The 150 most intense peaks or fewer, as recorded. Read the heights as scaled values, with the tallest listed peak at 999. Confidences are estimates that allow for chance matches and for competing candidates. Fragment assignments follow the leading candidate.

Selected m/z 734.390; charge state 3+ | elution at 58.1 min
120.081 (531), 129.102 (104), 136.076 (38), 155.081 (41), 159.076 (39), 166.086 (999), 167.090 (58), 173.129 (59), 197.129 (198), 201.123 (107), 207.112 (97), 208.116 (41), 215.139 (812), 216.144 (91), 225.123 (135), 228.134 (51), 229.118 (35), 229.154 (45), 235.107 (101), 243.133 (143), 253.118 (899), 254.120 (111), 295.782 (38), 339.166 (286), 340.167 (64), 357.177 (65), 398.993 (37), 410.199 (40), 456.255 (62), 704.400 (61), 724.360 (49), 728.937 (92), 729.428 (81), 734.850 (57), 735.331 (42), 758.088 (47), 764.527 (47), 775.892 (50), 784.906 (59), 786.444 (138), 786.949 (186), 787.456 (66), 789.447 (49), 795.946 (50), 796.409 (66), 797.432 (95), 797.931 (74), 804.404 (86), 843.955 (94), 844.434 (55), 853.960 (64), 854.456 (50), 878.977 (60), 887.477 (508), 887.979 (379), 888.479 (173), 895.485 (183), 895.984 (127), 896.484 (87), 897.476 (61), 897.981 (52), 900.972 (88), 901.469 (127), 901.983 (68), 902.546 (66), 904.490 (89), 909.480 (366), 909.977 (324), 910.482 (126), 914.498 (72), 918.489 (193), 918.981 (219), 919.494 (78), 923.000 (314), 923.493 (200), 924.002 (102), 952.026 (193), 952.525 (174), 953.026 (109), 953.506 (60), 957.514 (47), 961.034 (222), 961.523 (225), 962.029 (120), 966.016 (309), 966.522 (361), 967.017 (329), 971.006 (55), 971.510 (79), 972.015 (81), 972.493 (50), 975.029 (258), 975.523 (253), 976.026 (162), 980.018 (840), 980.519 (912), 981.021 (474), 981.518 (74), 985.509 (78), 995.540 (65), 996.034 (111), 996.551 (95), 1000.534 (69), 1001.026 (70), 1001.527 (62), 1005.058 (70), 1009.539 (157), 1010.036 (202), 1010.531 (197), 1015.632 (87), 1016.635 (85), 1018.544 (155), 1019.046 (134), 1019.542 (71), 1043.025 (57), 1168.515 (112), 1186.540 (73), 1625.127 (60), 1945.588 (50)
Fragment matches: imm F = 120.081; int(GP) = 155.081; int(AS) = 159.076; y1 = 166.086; y1 isotope = 167.090; int(LS-CO) = 173.129; int(LS) = 201.123; a2 = 215.139; a2 isotope = 216.144; b2-H2O = 225.123; int(LN) = 228.134; int(ID) = 229.118; y2-H2O = 235.107; b2 = 243.133; y2 = 253.118; y2 isotope = 254.120; b3-H2O = 339.166; b3-H2O isotope = 340.167; b3 = 357.177; b4-H2O = 410.199; y13++ = 728.937; b14-H2O++ = 775.892; b14++ = 784.906; y14++ = 786.444; y14++ isotope = 786.949; y14++ 2nd isotope = 787.456; b15-H2O++ = 804.404; y15++ = 843.955; y16-NH3++ = 878.977; y16++ = 887.477; y16++ isotope = 887.979; y16++ 2nd isotope = 888.479; y8 = 902.546; b17-H2O++ = 909.480; b17-H2O++ isotope = 909.977; b17-H2O++ 2nd isotope = 910.482; b17++ = 918.489; y17++ = 923.000; b18-H2O++ = 966.016; b18-H2O++ isotope = 966.522; b18-H2O++ 2nd isotope = 967.017; y18-H2O++ = 971.006; y18-NH3++ = 971.510; y18-NH3++ isotope = 972.015; b18++ = 975.029; b18++ isotope = 975.523; b18++ 2nd isotope = 976.026; y18++ = 980.018; y18++ isotope = 980.519; y18++ 2nd isotope = 981.021; y18++ 3rd isotope = 981.518; b19-H2O++ = 1009.539; b19-H2O++ isotope = 1010.036; b19-H2O++ 2nd isotope = 1010.531; y9 = 1015.632; y9 isotope = 1016.635; b19++ = 1018.544; b19++ isotope = 1019.046; b19++ 2nd isotope = 1019.542; b11-H2O = 1168.515; b11 = 1186.540
Top hit: ELNASDDRGIDIIRGPILSF
Reliability: 99%
Alternatives: none
Formula: C96H157N27O32
Calculated mass: 2200.1488 Da
Bonds covered: 12 of 19
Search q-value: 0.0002
Species: Homo sapiens
Order not shown by the fragments: E1-L2, R8-D11, I13-R14, G15-I17

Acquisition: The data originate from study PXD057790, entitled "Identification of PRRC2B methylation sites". The material is from Homo sapiens. Experimental condition: strain: HEK 293T; extract: chymotrypsin digest. Digestion protease: chymotrypsin. The mass spectrometer used was Q Exactive, with HCD as the fragmentation method.